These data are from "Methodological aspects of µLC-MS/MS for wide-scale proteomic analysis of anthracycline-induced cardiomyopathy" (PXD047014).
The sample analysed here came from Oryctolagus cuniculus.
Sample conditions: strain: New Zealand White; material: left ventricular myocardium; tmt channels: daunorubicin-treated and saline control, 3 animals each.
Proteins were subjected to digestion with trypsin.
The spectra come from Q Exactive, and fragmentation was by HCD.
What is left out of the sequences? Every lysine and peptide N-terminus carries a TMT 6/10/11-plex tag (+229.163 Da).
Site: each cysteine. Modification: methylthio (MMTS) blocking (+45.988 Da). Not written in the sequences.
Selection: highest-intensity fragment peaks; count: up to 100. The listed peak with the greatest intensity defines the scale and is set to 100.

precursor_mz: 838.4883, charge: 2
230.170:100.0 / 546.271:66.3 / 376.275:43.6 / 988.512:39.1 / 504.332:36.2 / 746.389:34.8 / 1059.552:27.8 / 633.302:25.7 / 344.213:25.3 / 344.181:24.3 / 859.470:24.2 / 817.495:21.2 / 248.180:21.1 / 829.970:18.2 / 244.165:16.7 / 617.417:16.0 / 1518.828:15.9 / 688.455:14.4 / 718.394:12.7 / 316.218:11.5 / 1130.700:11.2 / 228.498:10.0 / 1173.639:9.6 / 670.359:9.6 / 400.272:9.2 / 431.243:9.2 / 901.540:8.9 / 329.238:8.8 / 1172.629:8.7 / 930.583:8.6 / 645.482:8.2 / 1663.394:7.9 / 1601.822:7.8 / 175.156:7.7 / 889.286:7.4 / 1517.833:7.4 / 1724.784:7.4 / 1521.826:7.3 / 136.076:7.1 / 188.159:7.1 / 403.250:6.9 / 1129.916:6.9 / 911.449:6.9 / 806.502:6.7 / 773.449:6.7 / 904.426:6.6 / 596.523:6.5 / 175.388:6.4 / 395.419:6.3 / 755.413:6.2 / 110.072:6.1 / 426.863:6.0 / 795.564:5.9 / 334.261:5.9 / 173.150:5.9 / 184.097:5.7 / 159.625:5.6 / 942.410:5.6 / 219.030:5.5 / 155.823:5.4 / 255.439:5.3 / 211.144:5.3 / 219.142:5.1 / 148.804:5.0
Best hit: NSDSILEAIQK
Match confidence: 99%
Other contenders: none close
Modified residues: only the fixed ones
Mass error: +3.7 ppm
Backbone bonds with an ion: 10 of 10
Protein match: NADH dehydrogenase [ubiquinone] flavoprotein 2, mitochondrial (NDUFV2, G1SY50)
Order not shown by the fragments: none
Fragment annotation:
- 230.170: intact tag
- 316.218: a1
- 344.213: b1
- 376.275: y1
- 403.250: a2
- 431.243: b2
- 504.332: y2
- 546.271: b3
- 617.417: y3
- 633.302: b4
- 688.455: y4
- 718.394: a5
- 746.389: b5
- 817.495: y5
- 829.970: precursor-NH3²⁺
- 859.470: b6
- 930.583: y6
- 988.512: b7
- 1059.552: b8
- 1130.700: y8
- 1172.629: b9
- 1173.639: b9 13C